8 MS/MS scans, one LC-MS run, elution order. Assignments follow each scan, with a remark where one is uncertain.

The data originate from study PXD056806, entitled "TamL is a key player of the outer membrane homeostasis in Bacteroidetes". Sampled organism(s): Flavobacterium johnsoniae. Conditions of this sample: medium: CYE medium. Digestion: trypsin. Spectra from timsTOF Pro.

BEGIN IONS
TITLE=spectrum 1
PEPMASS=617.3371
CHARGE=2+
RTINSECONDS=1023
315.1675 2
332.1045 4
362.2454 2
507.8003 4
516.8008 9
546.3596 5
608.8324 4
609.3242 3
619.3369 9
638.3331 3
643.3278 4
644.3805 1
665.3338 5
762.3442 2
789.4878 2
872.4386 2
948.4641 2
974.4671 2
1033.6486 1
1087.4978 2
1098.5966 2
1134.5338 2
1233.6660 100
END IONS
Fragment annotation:
ion	m/z
y3	362.25
y5	546.36
y7	789.49
b3	332.10
b8	872.44
y9-NH3^2	507.80
prec-NH3^2	608.83
prec	1233.67
Proposed sequence: SDELDKALSKK (confidence 90%)
Theoretical neutral mass: 1232.6612 Da
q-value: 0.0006
Taxon: Flavobacterium johnsoniae

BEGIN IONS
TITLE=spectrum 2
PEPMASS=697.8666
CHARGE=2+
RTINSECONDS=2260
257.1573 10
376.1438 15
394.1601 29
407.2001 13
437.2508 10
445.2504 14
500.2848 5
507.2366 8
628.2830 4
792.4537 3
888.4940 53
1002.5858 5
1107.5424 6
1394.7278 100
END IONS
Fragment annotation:
ion	m/z
y4	500.28
y7	888.49
b3	394.16
b4	507.24
y2-NH3	257.16
b3-H2O	376.14
prec	1394.73
Proposed sequence: YTEIPKYPEVR (confidence 90%)
Theoretical neutral mass: 1393.7242 Da
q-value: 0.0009
Taxon: Flavobacterium johnsoniae

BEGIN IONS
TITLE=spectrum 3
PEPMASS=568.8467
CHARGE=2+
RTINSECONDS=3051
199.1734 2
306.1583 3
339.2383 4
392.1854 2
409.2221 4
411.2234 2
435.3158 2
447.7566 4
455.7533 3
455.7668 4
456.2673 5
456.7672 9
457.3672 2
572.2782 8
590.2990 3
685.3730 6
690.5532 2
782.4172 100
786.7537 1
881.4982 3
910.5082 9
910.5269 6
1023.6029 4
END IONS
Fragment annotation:
ion	m/z
y3	409.22
y4	572.28
y5	685.37
y6	782.42
y7	910.51
y7^2	455.77
y8	1023.60
y3-NH3	392.19
int LKP	339.24
y7^2 isotope	456.27
Proposed sequence: ILKPIYSFR (confidence 99%)
Theoretical neutral mass: 1135.6754 Da
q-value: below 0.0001
Taxon: Flavobacterium johnsoniae

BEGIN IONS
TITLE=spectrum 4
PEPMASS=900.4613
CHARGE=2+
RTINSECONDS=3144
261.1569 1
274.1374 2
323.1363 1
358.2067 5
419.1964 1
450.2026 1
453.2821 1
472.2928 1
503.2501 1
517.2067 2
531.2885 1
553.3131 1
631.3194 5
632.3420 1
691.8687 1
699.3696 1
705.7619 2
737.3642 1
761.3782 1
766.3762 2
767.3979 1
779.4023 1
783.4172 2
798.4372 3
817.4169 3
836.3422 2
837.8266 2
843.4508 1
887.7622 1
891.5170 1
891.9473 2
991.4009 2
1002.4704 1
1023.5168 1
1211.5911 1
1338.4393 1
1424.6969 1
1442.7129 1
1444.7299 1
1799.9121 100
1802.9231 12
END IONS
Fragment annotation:
ion	m/z
y3	261.16
y4	358.21
y6	631.32
y7	817.42
y9	1002.47
b6	699.37
b7	798.44
b12	1442.71
b12-H2O	1424.70
b13-H2O^2	761.38
prec-NH3^2	891.95
prec	1799.91
Proposed sequence: LVDNKEVNAWC(cam)LPGGK (confidence 90%)
Theoretical neutral mass: 1798.9036 Da
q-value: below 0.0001
Taxon: Flavobacterium johnsoniae

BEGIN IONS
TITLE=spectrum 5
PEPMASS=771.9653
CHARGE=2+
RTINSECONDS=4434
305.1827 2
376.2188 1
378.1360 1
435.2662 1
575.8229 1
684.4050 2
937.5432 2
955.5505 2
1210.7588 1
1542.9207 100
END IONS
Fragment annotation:
ion	m/z
y3	305.18
y4	376.22
b6	684.41
b9	955.55
b9-H2O	937.54
prec	1542.92
Proposed sequence: RVVTLDLASLVAGTK (confidence 90%)
Theoretical neutral mass: 1541.9141 Da
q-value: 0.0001

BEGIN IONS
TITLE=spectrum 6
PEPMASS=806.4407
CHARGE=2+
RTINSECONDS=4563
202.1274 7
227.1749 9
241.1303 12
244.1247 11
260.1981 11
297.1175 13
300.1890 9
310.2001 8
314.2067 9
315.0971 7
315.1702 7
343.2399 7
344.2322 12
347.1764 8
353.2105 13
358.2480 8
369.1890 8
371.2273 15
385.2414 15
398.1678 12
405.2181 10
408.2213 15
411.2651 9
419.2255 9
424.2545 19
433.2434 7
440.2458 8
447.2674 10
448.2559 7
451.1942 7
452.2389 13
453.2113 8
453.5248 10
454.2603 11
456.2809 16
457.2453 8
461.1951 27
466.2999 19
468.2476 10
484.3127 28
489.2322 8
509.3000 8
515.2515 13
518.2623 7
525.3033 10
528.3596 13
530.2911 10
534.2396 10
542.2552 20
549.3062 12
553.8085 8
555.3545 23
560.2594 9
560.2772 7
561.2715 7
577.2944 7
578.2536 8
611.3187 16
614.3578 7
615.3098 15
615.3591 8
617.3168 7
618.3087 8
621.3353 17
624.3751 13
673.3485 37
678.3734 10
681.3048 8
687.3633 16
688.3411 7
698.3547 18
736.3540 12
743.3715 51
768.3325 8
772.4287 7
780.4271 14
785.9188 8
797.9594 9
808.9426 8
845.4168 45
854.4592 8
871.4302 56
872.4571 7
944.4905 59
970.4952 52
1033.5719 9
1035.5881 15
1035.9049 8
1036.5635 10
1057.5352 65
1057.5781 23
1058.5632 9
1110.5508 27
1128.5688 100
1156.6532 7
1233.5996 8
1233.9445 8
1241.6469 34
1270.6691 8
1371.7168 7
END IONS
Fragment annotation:
ion	m/z
y3	457.25
y5	615.31
y7	743.37
y8	871.43
y9	970.50
y10	1057.54
y11	1128.57
y12	1241.65
y12^2	621.34
b4	371.23
b5	484.31
b6	555.35
y11-H2O	1110.55
b5-H2O	466.30
b7-H2O	624.38
int SLL	314.21
int ASLL	385.24
Proposed sequence: VASLLASVQGASAYFK (confidence 99%)
Theoretical neutral mass: 1610.8668 Da
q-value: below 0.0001
Taxon: Flavobacterium johnsoniae

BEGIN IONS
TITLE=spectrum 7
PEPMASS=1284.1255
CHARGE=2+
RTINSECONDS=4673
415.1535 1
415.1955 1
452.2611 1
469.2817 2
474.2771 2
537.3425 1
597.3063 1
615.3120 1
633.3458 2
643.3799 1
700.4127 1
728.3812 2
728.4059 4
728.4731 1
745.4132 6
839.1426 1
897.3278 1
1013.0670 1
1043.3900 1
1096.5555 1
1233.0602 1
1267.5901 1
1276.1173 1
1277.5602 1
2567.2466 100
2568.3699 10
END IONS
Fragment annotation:
ion	m/z
b5	469.28
b7	745.41
b6-NH3	615.31
b7-NH3	728.41
prec	2567.25
Proposed sequence: INAGIYIPDADNNWTEIANFSTK (confidence 60%)

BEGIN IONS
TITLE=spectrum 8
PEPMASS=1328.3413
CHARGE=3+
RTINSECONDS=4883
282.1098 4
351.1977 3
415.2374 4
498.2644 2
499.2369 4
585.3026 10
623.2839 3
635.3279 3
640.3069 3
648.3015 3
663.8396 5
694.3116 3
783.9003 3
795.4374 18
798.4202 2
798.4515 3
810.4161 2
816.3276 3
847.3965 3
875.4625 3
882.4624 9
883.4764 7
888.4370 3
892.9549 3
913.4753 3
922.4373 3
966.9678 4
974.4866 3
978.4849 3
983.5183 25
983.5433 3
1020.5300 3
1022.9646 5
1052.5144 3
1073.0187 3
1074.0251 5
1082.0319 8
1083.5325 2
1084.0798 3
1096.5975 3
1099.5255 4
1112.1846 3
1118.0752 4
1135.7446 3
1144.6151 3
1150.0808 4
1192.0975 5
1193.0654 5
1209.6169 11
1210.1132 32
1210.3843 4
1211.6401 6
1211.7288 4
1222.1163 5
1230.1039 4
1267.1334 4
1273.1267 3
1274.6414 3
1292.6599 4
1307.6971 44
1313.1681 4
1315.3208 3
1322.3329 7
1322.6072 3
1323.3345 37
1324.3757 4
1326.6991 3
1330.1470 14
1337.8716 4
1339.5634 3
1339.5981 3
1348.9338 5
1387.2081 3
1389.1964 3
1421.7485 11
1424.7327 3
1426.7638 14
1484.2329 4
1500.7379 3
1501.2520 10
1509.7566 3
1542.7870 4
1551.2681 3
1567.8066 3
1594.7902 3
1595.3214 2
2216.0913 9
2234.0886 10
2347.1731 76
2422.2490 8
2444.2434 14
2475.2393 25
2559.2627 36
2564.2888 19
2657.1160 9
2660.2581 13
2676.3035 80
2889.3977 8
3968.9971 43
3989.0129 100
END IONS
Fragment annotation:
ion	m/z
y3	351.20
y4	498.26
y5	585.30
y7	795.44
y8	882.46
y9	983.52
y10	1096.60
y12	1307.70
y13	1421.75
y17^2	875.46
y23^2	1222.12
b13	1326.70
b13^2	663.84
b17^2	892.95
b18^2	974.49
b20^2	1082.03
b21	2234.09
b22	2347.17
b23^2	1209.62
b24	2475.24
b26	2676.30
b27^2	1387.21
b29^2	1500.74
b30^2	1551.27
b31^2	1594.79
b9-NH3	888.44
b16-H2O^2	810.42
b20-H2O^2	1073.02
b21-H2O	2216.09
b25-NH3^2	1273.13
b26-NH3^2	1330.15
b30-NH3^2	1542.79
prec-H2O^3	1322.33
int PFYNT	623.28
b29^2 isotope	1501.25
Proposed sequence: TTVTNFGLAHVANVDPFYNTALAGSNPNLTSPLSFGFK (confidence 99%)
Theoretical neutral mass: 3981.9901 Da
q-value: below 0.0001